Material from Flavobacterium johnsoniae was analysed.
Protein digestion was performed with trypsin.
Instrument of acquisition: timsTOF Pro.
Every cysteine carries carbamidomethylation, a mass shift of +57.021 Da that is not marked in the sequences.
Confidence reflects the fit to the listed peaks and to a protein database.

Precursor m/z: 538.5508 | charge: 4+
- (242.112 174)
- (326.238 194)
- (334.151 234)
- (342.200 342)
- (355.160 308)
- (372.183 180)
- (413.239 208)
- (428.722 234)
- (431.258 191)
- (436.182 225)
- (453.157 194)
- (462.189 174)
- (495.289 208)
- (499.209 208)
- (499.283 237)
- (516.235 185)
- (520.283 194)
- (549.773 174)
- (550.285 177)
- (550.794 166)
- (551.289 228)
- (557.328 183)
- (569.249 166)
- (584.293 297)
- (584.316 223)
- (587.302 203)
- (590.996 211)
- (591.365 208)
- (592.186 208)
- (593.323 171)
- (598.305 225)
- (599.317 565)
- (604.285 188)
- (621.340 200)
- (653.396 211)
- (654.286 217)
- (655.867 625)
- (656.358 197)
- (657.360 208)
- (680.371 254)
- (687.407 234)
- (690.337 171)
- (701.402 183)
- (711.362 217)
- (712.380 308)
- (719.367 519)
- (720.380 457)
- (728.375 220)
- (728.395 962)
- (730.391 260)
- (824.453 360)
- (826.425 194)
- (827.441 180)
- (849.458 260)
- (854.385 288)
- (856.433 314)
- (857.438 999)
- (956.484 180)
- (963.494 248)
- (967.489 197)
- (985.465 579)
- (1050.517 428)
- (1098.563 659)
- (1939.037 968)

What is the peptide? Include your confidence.
LVDKGNTILVIEHNMDVIK - 99%

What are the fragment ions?
y6 719.367, y7 856.433, y7²⁺ 428.722, y8 985.465, y9 1098.563, y10²⁺ 599.317, y11²⁺ 655.867, y17 1939.037, b7 728.395, b16³⁺ 598.305, b5-H2O 495.289, b7-NH3 711.362, b8-NH3 824.453, internal VIE 342.200

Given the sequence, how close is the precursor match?
m/z (calc) = 538.5515; error = -1.3 ppm.

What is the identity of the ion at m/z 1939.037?
The annotation at m/z 1939.037 is y17, which stands for the last 17 residues (DKGNTILVIEHNMDVIK), charge 1+.

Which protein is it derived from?
UvrABC system protein A (BKM63_21685, A0A1J7CK40), residues 880 to 898; number of other genes with the same peptide: 1.